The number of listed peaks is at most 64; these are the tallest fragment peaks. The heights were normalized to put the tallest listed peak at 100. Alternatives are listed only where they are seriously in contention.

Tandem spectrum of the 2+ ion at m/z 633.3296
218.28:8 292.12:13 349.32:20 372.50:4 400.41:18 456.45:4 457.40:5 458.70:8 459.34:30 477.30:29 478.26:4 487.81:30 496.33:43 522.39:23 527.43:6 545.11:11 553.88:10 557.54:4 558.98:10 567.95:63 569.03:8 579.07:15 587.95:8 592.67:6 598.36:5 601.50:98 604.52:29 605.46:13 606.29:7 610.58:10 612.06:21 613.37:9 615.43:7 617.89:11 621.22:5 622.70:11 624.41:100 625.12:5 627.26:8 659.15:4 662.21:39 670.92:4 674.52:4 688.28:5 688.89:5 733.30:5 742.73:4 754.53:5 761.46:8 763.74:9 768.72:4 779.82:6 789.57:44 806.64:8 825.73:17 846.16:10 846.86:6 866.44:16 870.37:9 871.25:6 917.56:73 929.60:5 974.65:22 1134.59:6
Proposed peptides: {"[TMT6plex]-GIGFGQGAGC[Carbamidomethyl]L": 0.99}
Formula: C52[13C]4H89N14[15N]O16S
Backbone bonds with an ion: 7 of 10
From protein: Cysteine and glycine-rich protein 3 (Csrp3, P50462)
Protein positions: 70-80
Precursor neutral mass: 1264.645 Da
Ion assignments: {"y2": 292.12, "y3": 349.32, "a2": 372.50, "b2": 400.41, "b3": 457.40, "y5": 477.30, "y5 iso1": 478.26, "b4": 604.52, "precursor-H2O++": 624.41, "y7": 662.21, "b6": 789.57, "y9": 866.44, "b8": 917.56, "b9": 974.65, "b10": 1134.59}

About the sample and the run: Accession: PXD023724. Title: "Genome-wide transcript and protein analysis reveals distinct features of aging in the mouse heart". The origin of the sample is Mus musculus. Cross-sectional aging study of hearts from genetically diverse Diversity Outbred mice at 6, 12 and 18 months of age, combining transcriptome and TMT proteome data to find age-related changes and genetic loci modulating them. Ten mice of mixed age and sex were labelled per TMT 10-plex batch, and each batch was fractionated. Whole hearts lysed in SDS buffer, reduced/alkylated, methanol/chloroform precipitated, Lys-C/trypsin digested, TMT 10-plex labelled, basic reversed-phase fractionated into 24 fractions, LC-MS/MS on Orbitrap Fusion. The sample: strain: Diversity Outbred; material: heart; mixed in run: 10 mice of ages 6, 12 and 18 months, both sexes. Protease for the digest: trypsin. Acquisition details: instrument Orbitrap Fusion, fragmentation CID. Fragment tolerance: 0.5 m/z.